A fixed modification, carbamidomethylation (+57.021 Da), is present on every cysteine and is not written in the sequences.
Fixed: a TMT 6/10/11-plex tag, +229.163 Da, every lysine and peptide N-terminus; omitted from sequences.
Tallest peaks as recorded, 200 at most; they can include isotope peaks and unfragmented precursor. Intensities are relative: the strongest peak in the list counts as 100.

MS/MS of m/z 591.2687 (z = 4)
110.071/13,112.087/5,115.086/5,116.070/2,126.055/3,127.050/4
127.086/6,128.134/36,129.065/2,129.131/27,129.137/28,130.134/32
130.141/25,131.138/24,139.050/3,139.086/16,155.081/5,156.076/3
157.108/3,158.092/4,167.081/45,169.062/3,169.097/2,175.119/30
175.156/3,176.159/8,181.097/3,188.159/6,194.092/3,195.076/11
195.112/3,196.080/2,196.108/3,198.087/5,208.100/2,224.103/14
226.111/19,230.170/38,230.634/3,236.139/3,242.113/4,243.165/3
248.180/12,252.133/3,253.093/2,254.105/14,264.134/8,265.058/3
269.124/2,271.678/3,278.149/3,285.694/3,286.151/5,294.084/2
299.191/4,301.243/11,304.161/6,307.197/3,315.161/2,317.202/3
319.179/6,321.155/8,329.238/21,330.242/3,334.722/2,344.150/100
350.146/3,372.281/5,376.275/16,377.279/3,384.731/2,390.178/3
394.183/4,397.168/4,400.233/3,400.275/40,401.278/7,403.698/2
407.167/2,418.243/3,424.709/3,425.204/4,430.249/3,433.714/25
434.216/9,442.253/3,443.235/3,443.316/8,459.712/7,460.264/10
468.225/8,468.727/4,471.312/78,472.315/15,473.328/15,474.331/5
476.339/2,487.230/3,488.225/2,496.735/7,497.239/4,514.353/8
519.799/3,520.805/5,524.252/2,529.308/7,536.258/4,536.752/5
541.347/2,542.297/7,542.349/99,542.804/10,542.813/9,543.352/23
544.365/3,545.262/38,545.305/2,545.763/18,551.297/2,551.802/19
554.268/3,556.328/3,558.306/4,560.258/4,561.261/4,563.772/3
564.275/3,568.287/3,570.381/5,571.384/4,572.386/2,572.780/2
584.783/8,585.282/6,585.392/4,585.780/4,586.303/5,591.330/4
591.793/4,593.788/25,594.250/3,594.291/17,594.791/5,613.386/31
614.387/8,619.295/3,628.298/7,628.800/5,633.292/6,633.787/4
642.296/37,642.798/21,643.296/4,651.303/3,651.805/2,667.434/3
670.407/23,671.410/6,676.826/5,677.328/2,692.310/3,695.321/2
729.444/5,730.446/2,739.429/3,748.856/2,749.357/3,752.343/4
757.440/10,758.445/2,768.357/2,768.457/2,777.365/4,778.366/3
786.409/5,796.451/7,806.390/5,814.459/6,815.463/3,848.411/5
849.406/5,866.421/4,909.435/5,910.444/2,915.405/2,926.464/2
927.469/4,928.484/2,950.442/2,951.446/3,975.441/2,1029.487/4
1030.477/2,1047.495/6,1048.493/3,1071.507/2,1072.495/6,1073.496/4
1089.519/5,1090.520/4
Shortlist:
1. VAAAAGSGPS[Phospho]PPGS[Phospho]PGHDRER 0.99
Elemental formula: C89[13C]4H151N30[15N]O37P2
Calculated mass: 2361.0467 Da
Bond coverage: 13 of 20
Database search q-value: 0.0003
Source protein: Phosphatidylinositol 4-kinase type 2-alpha (PI4K2A, Q9BTU6)
Residues: 38-58
Taxon: Homo sapiens
Order not fixed by the main ion series: P9-P11, P12-S14, P15-D18
What each peak is:
ion	m/z
Imm-H	110.071
Imm-R-NH3	112.087
internal GP-CO	127.086
tag reporter	128.134
internal AG	129.065
tag reporter	129.131
tag reporter	129.137
tag reporter	130.134
tag reporter	130.141
tag reporter	131.138
internal GP	155.081
y1-H2O	157.108
y1-NH3	158.092
y1	175.119
internal PP	195.112
internal SGP-H2O	224.103
whole tag	230.170
y3^2+	230.634
internal SGP	242.113
internal PPG	252.133
internal HD	253.093
internal PS[Phospho]	265.058
y2-H2O	286.151
a1	301.243
y2	304.161
b1	329.238
b1 M+1	330.242
a2	372.281
b2	400.275
b2 M+1	401.278
internal PGHD	407.167
y7-H2O^2+	424.709
y7-NH3^2+	425.204
y7^2+	433.714
y7^2+ M+1	434.216
y3-H2O	442.253
y3-NH3	443.235
a3	443.316
y3	460.264
y8-H3PO4^2+	468.225
y8-H3PO4^2+ M+1	468.727
b3	471.312
b3 M+1	472.315
y9-H3PO4^2+	496.735
y9-H3PO4^2+ M+1	497.239
a4	514.353
b4	542.349
b4 M+1	543.352
y10-H3PO4^2+	545.262
y10-H3PO4^2+ M+1	545.763
a5	585.392
y11-H3PO4^2+	593.788
y10^2+	594.250
y11-H3PO4^2+ M+1	594.291
y11-H3PO4^2+ M+2	594.791
b5	613.386
b5 M+1	614.387
b6	670.407
b6 M+1	671.410
internal PGHDRE	692.310
y5-NH3	695.321
a7	729.444
a7 M+1	730.446
b7-H2O	739.429
y6-NH3	752.343
b7	757.440
b7 M+1	758.445
b8-H2O	796.451
b8	814.459
b8 M+1	815.463
y7-H2O	848.411
y7	866.421
y10-H3PO4	1089.519
y10-H3PO4 M+1	1090.520

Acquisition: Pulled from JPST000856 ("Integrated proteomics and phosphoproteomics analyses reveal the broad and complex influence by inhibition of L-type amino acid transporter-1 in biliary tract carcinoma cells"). The sample under study is from Homo sapiens. Sample details: strain: KKU-213; material: biliary tract cancer cells; extract: IMAC phosphopeptide enrichment. The digest was prepared with trypsin. Analysis was carried out on Q Exactive.